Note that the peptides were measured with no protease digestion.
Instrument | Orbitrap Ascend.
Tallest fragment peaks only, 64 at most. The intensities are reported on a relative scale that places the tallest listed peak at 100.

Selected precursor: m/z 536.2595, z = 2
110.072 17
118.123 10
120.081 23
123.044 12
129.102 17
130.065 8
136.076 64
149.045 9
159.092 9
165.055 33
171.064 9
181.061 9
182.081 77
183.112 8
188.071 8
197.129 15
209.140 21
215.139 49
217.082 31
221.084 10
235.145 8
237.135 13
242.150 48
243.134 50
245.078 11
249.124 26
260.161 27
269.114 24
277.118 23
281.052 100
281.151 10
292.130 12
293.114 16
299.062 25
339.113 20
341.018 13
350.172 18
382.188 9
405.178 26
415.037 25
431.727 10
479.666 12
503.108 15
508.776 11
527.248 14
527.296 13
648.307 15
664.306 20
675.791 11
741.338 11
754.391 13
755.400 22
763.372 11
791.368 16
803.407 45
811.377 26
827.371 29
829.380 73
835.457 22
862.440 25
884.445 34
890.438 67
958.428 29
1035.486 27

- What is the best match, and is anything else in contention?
  LEQRFESY
Conf.: 0.98
Also possible: none

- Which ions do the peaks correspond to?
  182.081 -> y1 | 829.380 -> y6 | 890.438 -> b7 | 136.076 -> imm(Y) | 243.134 -> b2 | 215.139 -> a2 | 803.407 -> b6 | 958.428 -> y7 | 811.377 -> y6-H2O | 862.440 -> a7 | 269.114 -> y2 | 120.081 -> imm(F) | 527.296 -> b4

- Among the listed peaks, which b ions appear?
  b2, b4, b6 and b7.

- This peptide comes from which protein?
  Eukaryotic translation initiation factor 3 subunit L (EIF3L, Q9Y262), residues 150 to 157.